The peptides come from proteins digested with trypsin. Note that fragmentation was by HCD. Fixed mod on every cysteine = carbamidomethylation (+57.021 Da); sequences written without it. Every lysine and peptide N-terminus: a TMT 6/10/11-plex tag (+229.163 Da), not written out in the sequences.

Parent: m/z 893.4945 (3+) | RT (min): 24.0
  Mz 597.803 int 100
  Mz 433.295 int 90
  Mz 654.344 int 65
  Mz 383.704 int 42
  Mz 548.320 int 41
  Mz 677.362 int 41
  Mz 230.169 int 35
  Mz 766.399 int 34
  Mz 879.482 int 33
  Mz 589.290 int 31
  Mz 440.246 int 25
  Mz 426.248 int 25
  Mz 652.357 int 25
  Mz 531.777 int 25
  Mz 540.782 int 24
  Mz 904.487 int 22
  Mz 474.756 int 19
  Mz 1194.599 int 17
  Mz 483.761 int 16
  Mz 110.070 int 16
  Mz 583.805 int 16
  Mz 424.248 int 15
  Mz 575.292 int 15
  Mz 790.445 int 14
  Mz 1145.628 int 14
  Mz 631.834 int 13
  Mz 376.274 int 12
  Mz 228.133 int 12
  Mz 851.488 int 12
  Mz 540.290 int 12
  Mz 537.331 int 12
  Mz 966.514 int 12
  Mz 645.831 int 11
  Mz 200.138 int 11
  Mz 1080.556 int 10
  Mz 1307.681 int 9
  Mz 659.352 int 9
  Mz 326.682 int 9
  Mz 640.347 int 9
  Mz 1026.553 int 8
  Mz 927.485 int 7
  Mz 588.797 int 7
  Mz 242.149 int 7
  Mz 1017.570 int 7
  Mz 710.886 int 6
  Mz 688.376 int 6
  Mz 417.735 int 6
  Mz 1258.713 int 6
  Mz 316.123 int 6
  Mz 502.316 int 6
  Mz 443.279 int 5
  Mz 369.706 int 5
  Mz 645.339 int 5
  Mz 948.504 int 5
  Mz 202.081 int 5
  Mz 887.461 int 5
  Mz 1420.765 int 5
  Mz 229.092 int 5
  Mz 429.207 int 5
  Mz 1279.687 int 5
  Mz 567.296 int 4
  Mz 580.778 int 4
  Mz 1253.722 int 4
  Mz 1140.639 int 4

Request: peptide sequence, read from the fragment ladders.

The neutral mass calculated from the precursor m/z 893.4945 and charge 3+ is 2677.462 Da.

The y series is read from the C-terminus and starts from water plus a proton (19.018):
y1 376.274: +357.256 = K(+229.16)
y2 433.295: +57.021 = G
y3 548.320: +115.025 = possibly D
y4 677.362: +129.042 = E
y5 790.445: +113.083 = L/I
y6 904.487: +114.042 = N
y7 1017.570: +113.083 = L/I
y(n) 1145.628: +128.058 = a gap consistent with Q, or A + G
y(n) 1258.713: +113.085 = L/I
Remaining mass between the last y ion and MH+: 1419.76 = residues left unassigned

b ladder, read from the N-terminal end, beginning with a proton (1.007):
b2 424.248: +423.241 = a gap consistent with G + H, after taking off the terminal +229.16
b3 537.331: +113.083 = L/I
b4 652.357: +115.026 = D
b5 766.399: +114.042 = N
b6 879.482: +113.083 = L/I
b7 966.514: +87.032 = S
b8 1080.556: +114.042 = N
b9 1194.599: +114.043 = N
b10 1307.681: +113.082 = L/I
b11 1420.765: +113.084 = L/I

So far the sequence reads <423.241>LDNLSNNLLL<128.058>LNLE<115.025>GK, with masses in place of the unread parts. Any L could be I.

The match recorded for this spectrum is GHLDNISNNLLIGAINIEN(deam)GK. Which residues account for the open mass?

- (tmt)-GH: calculated 423.243, observed 423.241
- GA: calculated 128.059, observed 128.058
- N(deam): calculated 115.027, observed 115.025
The whole peptide comes to 2677.480 Da, against 2677.462 measured.

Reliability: 0.99
Fragment assignments: b(9)++ = 597.803; y(2)+ = 433.295; b(10)++ = 654.344; b(5)++ = 383.704; y(3)+ = 548.320; y(4)+ = 677.362; tag ion = 230.169; b(5)+ = 766.399; b(6)+ = 879.482; b(9)-NH3++ = 589.290; b(6)++ = 440.246; b(4)+ = 652.357; b(8)-H2O++ = 531.777; b(8)++ = 540.782; y(6)+ = 904.487; b(7)-H2O++ = 474.756; b(9)+ = 1194.599; b(7)++ = 483.761; Imm-H = 110.070; b(2)+ = 424.248; y(5)+ = 790.445; y(9)+ = 1145.628; y(1)+ = 376.274; int. NI = 228.133; a(6)+ = 851.488; b(3)+ = 537.331; b(7)+ = 966.514; b(10)-NH3++ = 645.831; int. NI-CO = 200.138; b(8)+ = 1080.556; b(10)+ = 1307.681; y(4)-H2O+ = 659.352; b(4)++ = 326.682; b(9)-H2O++ = 588.797; int. IGA = 242.149; y(7)+ = 1017.570; b(11)++ = 710.886; y(10)+ = 1258.713; int. SNN = 316.123; b(10)-H2O++ = 645.339; b(7)-H2O+ = 948.504; int. SN = 202.081; y(6)-NH3+ = 887.461; b(11)+ = 1420.765; int. NN = 229.092; int. NISN = 429.207; a(10)+ = 1279.687